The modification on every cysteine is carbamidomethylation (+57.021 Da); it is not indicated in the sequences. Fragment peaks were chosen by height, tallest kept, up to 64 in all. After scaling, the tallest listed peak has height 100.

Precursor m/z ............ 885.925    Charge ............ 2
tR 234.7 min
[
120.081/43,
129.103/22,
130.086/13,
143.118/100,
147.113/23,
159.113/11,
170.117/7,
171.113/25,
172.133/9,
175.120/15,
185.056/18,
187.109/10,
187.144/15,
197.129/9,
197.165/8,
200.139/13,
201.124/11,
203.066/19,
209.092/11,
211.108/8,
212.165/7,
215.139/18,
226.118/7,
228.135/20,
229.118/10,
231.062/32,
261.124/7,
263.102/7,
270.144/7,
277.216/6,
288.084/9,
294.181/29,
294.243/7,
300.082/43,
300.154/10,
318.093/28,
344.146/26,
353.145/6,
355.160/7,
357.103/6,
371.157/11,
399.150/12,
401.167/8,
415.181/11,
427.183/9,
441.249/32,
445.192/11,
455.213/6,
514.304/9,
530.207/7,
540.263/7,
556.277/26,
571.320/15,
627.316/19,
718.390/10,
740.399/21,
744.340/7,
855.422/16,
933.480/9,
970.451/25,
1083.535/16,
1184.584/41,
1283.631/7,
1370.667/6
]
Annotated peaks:
a2: 143.118
int. N[+0.9840]DS-H2O: 300.082
imm(F): 120.081
y10: 1184.584
y3: 441.249
int. N[+0.9840]D: 231.062
y2: 294.181
int. N[+0.9840]DS: 318.093
y4: 556.277
int. LN[+0.9840]D: 344.146
y8: 970.451
b2: 171.113
y1: 147.113
y1-H2O: 129.103
y6: 740.399
y5: 627.316
int. DS: 203.066
int. DS-H2O: 185.056
int. TL: 215.139
y9: 1083.535
y7: 855.422
int. TL-CO: 187.144
y1-NH3: 130.086
int. DDLA: 415.181
int. TLDD: 445.192
int. SV-CO: 159.113
int. VT: 201.124
int. DLA: 300.154
int. LN[+0.9840]: 229.118
int. SV: 187.109
int. TL-H2O: 197.129
b4: 401.167
int. DF: 263.102
First choice: GLN[+0.9840]DSVTLDDLADFFK
Conf.: confident, 99%
Modified residues: deamidation on N3
Molecular formula: C79H119N17O29
Calculated monoisotopic mass: 1769.8360 Da
Backbone bonds with an ion: 12 of 15
Protein's organism: Homo sapiens
Neutral mass: 1769.835 Da
Order taken from the database: G1-L2, N3-D4, S5-V6

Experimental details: The biological source of the sample is Homo sapiens. Experimental condition: material: peripheral blood mononuclear cells; treatment: untreated control; extract: nuclear proteins; method: Q Exactive LC-MS/MS. MS2 fragmentation method: HCD.